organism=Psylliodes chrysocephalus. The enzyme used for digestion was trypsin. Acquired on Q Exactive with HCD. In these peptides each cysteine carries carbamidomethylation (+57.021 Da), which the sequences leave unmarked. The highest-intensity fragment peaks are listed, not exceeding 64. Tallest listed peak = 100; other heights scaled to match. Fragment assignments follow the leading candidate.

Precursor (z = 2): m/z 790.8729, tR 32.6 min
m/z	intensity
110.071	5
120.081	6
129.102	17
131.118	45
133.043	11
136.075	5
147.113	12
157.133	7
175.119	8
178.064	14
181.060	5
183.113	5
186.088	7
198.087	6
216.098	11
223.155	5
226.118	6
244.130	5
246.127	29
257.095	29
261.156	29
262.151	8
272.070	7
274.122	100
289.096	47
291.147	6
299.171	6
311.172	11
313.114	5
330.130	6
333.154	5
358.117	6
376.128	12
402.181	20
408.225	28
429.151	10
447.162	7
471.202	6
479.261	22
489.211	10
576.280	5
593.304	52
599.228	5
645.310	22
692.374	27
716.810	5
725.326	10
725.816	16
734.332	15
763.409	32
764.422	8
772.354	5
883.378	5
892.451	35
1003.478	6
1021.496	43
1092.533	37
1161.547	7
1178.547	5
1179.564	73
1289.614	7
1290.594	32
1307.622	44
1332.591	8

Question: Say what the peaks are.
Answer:
147.11: y1 +K
261.16: y2 +N
408.23: y3 +F
479.26: y4 +A
593.30: y5 +N
692.37: y6 +V
763.41: y7 +A
892.45: y8 +E
1021.50: y9 +E
1092.53: y10 +A
1179.56: y11 +S
1307.62: y12 +Q
734.33: y13++ +C
274.12: b2 +IC
402.18: b3 +Q
489.21: b4 +S
129.10: y1-H2O
244.13: y2-NH3
576.28: y5-NH3
1003.48: y9-H2O
1161.55: y11-H2O
1289.61: y12-H2O
1290.59: y12-NH3
645.31: y12-H2O++
725.33: y13-H2O++
725.82: y13-NH3++
471.20: b4-H2O
246.13: a2
186.09: internal NA
198.09: internal QS-H2O
216.10: internal QS
289.10: internal CQ
330.13: internal AEE
333.15: internal NAF
358.12: internal CQS-H2O
376.13: internal CQS
120.08: imm F
133.04: imm C(cam)

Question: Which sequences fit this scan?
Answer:
1) ICQSAEEAVNAFNK (very strong, 99%)